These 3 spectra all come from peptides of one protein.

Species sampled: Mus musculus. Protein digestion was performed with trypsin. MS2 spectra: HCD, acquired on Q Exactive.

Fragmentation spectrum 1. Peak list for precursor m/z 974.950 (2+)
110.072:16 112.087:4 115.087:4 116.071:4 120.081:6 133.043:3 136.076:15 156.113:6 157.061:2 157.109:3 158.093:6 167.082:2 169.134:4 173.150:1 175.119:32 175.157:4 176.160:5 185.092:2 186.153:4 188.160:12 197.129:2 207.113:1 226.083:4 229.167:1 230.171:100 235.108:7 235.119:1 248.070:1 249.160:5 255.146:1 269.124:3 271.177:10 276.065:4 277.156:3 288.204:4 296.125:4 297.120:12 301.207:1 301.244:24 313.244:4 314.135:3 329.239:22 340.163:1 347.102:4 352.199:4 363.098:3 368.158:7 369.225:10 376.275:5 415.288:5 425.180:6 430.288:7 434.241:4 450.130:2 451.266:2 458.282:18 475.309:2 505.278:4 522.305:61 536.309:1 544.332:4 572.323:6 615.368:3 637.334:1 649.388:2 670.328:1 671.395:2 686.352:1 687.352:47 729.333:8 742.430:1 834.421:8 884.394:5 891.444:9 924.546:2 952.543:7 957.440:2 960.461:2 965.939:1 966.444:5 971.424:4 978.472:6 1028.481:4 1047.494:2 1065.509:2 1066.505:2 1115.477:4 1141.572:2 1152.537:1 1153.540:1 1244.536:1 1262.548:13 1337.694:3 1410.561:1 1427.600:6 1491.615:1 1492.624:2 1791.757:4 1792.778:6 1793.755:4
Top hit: (tmt)-VENDFGSSSC(cam)DAYLR
How sure: 0.99
Competing matches: n/a
Explained peaks: 112.087 -> immonium R-NH3, 120.081 -> immonium F, 133.043 -> immonium C(cam), 136.076 -> immonium Y, 157.109 -> y1-H2O, 158.093 -> y1-NH3, 175.119 -> y1, 207.113 -> int(AY-CO), 230.171 -> whole tag, 235.108 -> int(AY), 248.070 -> int(SC(cam)), 249.160 -> int(YL-CO), 271.177 -> y2-NH3, 276.065 -> int(C(cam)D), 277.156 -> int(YL), 288.204 -> y2, 301.244 -> a1, 329.239 -> b1, 347.102 -> int(C(cam)DA), 363.098 -> int(SC(cam)D), 430.288 -> a2, 434.241 -> y3-NH3, 450.130 -> int(SSC(cam)D), 451.266 -> y3, 458.282 -> b2, 505.278 -> y4-NH3, 522.305 -> y4, 544.332 -> a3, 572.323 -> b3, 637.334 -> y5, 670.328 -> b4-NH3, 687.352 -> b4, 834.421 -> b5, 884.394 -> y7, 891.444 -> b6, 960.461 -> b7-H2O, 965.939 -> p-H2O^2+, 966.444 -> p-NH3^2+, 971.424 -> y8, 978.472 -> b7, 1047.494 -> b8-H2O, 1065.509 -> b8, 1066.505 -> b8 M+1, 1115.477 -> y10, 1152.537 -> b9, 1153.540 -> b9 M+1, 1244.536 -> y11-H2O, 1262.548 -> y11, 1410.561 -> b11-NH3, 1427.600 -> b11, 1491.615 -> y13, 1492.624 -> y13 M+1

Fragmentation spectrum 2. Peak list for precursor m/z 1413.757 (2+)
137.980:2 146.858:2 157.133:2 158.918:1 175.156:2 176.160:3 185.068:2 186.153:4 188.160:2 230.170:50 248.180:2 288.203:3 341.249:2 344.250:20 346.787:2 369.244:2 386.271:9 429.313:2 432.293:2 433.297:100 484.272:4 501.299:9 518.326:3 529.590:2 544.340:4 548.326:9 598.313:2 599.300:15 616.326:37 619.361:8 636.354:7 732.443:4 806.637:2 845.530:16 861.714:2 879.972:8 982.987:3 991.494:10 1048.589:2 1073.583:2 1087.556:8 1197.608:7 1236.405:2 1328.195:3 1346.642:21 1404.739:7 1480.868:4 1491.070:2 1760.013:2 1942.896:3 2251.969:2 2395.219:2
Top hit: (tmt)-RDDQTLESGDK(tmt)YDIIADGK(tmt)
How sure: 0.99
Competing matches: n/a
Explained peaks: 230.170 -> whole tag, 386.271 -> b1, 433.297 -> y2, 484.272 -> b2-NH3, 501.299 -> b2, 548.326 -> y3, 598.313 -> b3-H2O, 599.300 -> b3-NH3, 616.326 -> b3, 619.361 -> y4, 636.354 -> int(DK(tmt)Y), 732.443 -> y5, 845.530 -> y6, 982.987 -> b13-NH3^2+, 991.494 -> b13^2+, 1087.556 -> b7, 1197.608 -> b17^2+, 1346.642 -> b10, 1404.739 -> p-H2O^2+, 1480.868 -> y9

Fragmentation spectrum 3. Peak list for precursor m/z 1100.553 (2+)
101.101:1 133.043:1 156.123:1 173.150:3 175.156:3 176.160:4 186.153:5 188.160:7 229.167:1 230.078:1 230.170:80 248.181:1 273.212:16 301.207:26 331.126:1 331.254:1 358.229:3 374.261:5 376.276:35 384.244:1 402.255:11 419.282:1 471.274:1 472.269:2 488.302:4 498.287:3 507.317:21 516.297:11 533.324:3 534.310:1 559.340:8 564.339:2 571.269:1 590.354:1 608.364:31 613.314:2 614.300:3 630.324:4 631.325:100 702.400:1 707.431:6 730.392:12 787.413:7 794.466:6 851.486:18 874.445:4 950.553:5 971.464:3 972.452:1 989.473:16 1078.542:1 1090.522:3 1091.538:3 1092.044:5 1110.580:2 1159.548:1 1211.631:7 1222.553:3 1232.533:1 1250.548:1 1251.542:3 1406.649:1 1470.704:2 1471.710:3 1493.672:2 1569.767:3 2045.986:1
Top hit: (tmt)-ATNDVGSDTC(cam)VGSVTMK(tmt)
How sure: 0.99
Competing matches: n/a
Explained peaks: 133.043 -> immonium C(cam), 230.078 -> int(ND), 230.170 -> whole tag, 273.212 -> a1, 301.207 -> b1, 331.126 -> int(TND), 374.261 -> a2, 376.276 -> y1, 384.244 -> b2-H2O, 402.255 -> b2, 488.302 -> a3, 498.287 -> b3-H2O, 507.317 -> y2, 516.297 -> b3, 590.354 -> y3-H2O, 608.364 -> y3, 613.314 -> b4-H2O, 614.300 -> b4-NH3, 631.325 -> b4, 702.400 -> a5, 707.431 -> y4, 730.392 -> b5, 787.413 -> b6, 794.466 -> y5, 851.486 -> y6, 874.445 -> b7, 950.553 -> y7, 971.464 -> b8-H2O, 972.452 -> b8-NH3, 989.473 -> b8, 1090.522 -> b9, 1091.538 -> p-H2O^2+, 1092.044 -> p-NH3^2+, 1110.580 -> y8, 1211.631 -> y9, 1222.553 -> a10, 1232.533 -> b10-H2O, 1250.548 -> b10, 1406.649 -> b12, 1470.704 -> y12, 1471.710 -> y12 M+1, 1493.672 -> b13, 1569.767 -> y13

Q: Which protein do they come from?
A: Titin (Ttn, A2ASS6).